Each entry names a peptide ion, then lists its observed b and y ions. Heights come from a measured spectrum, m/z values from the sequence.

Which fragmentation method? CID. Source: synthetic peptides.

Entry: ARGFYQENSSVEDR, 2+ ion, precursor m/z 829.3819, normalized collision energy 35
285.167 = 2 <b3>
290.146 = 14 <y2>
419.188 = 8 <y3>
432.235 = 4 <b4>
468.207 = 2 <y8++>
483.725 = 2 <b8++>
518.257 = 10 <y4>
527.241 = 3 <b9++>
532.236 = 2 <y9++>
570.757 = 5 <b10++>
595.299 = 10 <b5>
605.289 = 12 <y5>
613.768 = 2 <y10++>
620.291 = 1 <b11++>
687.302 = 2 <y11++>
692.321 = 15 <y6>
715.813 = 3 <y12++>
723.357 = 14 <b6>
742.326 = 5 <b13++>
793.863 = 16 <y13++>
806.364 = 49 <y7>
852.400 = 33 <b7>
935.406 = 17 <y8>
966.443 = 13 <b8>
1053.475 = 9 <b9>
1063.465 = 17 <y9>
1140.507 = 10 <b10>
1226.528 = 16 <y10>
1239.575 = 20 <b11>
1368.618 = 38 <b12>
1373.597 = 3 <y11>
1430.618 = 25 <y12>
1483.645 = 100 <b13>

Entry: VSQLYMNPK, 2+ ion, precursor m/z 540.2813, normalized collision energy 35
187.108 = 8 <b2>
244.166 = 18 <y2>
245.128 = 1 <y4++>
315.166 = 18 <b3>
326.660 = 3 <y5++>
358.208 = 47 <y3>
383.202 = 1 <y6++>
428.250 = 37 <b4>
447.231 = 75 <y7++>
489.249 = 50 <y4>
490.747 = 29 <y8++>
591.314 = 23 <b5>
652.312 = 100 <y5>
722.354 = 27 <b6>
765.396 = 69 <y6>
836.397 = 15 <b7>
893.455 = 25 <y7>
933.450 = 3 <b8>
980.487 = 10 <y8>

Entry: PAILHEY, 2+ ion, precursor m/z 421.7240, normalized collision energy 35
169.097 = 32 <b2>
182.081 = 22 <y1>
266.666 = 24 <b5++>
281.137 = 1 <y4++>
282.181 = 14 <b3>
311.124 = 7 <y2>
331.187 = 100 <b6++>
337.679 = 2 <y5++>
395.265 = 8 <b4>
448.183 = 17 <y3>
532.324 = 50 <b5>
561.267 = 25 <y4>
661.367 = 15 <b6>
674.351 = 69 <y5>
745.388 = 31 <y6>

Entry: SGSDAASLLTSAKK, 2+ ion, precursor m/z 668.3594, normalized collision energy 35
232.093 = 3 <b3>
275.208 = 5 <y2>
346.245 = 4 <y3>
347.120 = 12 <b4>
418.157 = 11 <b5>
424.266 = 2 <y8++>
433.277 = 19 <y4>
459.785 = 1 <y9++>
489.194 = 10 <b6>
495.303 = 16 <y10++>
534.325 = 38 <y5>
552.817 = 15 <y11++>
576.226 = 4 <b7>
596.333 = 37 <y12++>
624.843 = 15 <y13++>
647.409 = 46 <y6>
689.310 = 6 <b8>
760.493 = 35 <y7>
802.394 = 7 <b9>
847.525 = 100 <y8>
903.442 = 5 <b10>
918.562 = 79 <y9>
989.599 = 36 <y10>
990.474 = 15 <b11>
1061.511 = 3 <b12>
1104.626 = 8 <y11>
1189.606 = 5 <b13>
1191.658 = 2 <y12>

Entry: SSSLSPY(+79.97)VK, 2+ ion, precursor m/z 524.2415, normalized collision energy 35
175.071 = 6 <b2>
246.181 = 1 <y2>
262.103 = 4 <b3>
337.151 = 1 <y5++>
375.187 = 15 <b4>
393.694 = 1 <y6++>
437.210 = 16 <y7++>
462.219 = 16 <b5>
480.726 = 4 <y8++>
489.211 = 2 <y3>
586.264 = 59 <y4>
673.296 = 100 <y5>
786.380 = 11 <y6>
802.302 = 2 <b7>
873.412 = 21 <y7>
901.370 = 4 <b8>

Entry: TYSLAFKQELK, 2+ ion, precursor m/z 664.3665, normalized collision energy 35
260.197 = 23 <y2>
265.118 = 16 <b2>
352.150 = 9 <b3>
389.239 = 4 <y3>
432.253 = 10 <y7++>
465.234 = 5 <b4>
488.795 = 10 <y8++>
517.298 = 18 <y4>
532.311 = 100 <y9++>
534.772 = 1 <b9++>
536.271 = 15 <b5>
591.314 = 3 <b10++>
613.843 = 17 <y10++>
645.393 = 29 <y5>
683.340 = 5 <b6>
792.461 = 58 <y6>
811.435 = 4 <b7>
863.499 = 60 <y7>
939.493 = 7 <b8>
976.583 = 21 <y8>
1063.615 = 54 <y9>
1068.536 = 55 <b9>
1181.620 = 21 <b10>

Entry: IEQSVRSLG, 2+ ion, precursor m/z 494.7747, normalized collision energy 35
189.123 = 2 <y2>
243.134 = 35 <b2>
276.155 = 4 <y3>
357.201 = 3 <b6++>
371.193 = 15 <b3>
373.711 = 30 <y7++>
400.717 = 14 <b7++>
432.257 = 27 <y4>
438.233 = 7 <y8++>
457.259 = 100 <b8++>
531.325 = 12 <y5>
557.293 = 8 <b5>
618.357 = 41 <y6>
713.394 = 16 <b6>
746.416 = 88 <y7>
800.426 = 14 <b7>
875.458 = 6 <y8>

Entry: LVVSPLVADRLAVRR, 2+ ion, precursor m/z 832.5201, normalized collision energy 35
496.313 = 8 <b5>
609.397 = 4 <b6>
614.410 = 10 <y5>
633.394 = 4 <y11++>
708.465 = 6 <b7>
745.464 = 100 <b14++>
770.511 = 48 <y6>
775.978 = 8 <y14++>
779.503 = 6 <b8>
894.529 = 19 <b9>
1050.631 = 4 <b10>
1333.820 = 4 <b13>
1489.921 = 58 <b14>

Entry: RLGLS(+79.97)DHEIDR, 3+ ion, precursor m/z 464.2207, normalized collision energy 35
175.119 = 32 <y1>
202.119 = 1 <y3++>
220.653 = 3 <b4++>
266.640 = 2 <y4++>
270.192 = 16 <b2>
290.146 = 7 <y2>
327.214 = 3 <b3>
335.169 = 100 <y5++>
361.665 = 1 <b6++>
392.683 = 51 <y6++>
403.230 = 51 <y3>
430.195 = 20 <b7++>
440.298 = 14 <b4>
476.182 = 3 <y7++>
494.716 = 10 <b8++>
532.273 = 64 <y4>
551.258 = 6 <b9++>
561.235 = 13 <y9++>
607.296 = 2 <b5>
608.772 = 48 <b10++>
617.777 = 12 <y10++>
669.331 = 3 <y5>
722.323 = 8 <b6>

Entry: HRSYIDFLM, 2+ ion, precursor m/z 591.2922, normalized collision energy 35
263.142 = 6 <y2>
294.167 = 2 <b2>
386.690 = 9 <b6++>
410.211 = 2 <y3>
460.225 = 57 <b7++>
516.767 = 100 <b8++>
525.238 = 2 <y4>
544.263 = 2 <b4>
657.347 = 7 <b5>
772.374 = 11 <b6>
919.442 = 18 <b7>
1032.526 = 6 <b8>

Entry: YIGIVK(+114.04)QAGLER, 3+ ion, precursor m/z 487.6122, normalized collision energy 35
277.155 = 15 <b2>
304.162 = 1 <y2>
334.176 = 2 <b3>
337.185 = 1 <y6++>
417.246 = 1 <y3>
447.260 = 4 <b4>
458.766 = 11 <b7++>
474.267 = 11 <y4>
507.788 = 16 <y8++>
545.304 = 6 <y5>
546.329 = 5 <b5>
564.330 = 3 <y9++>
592.841 = 100 <y10++>
649.383 = 4 <y11++>
673.363 = 3 <y6>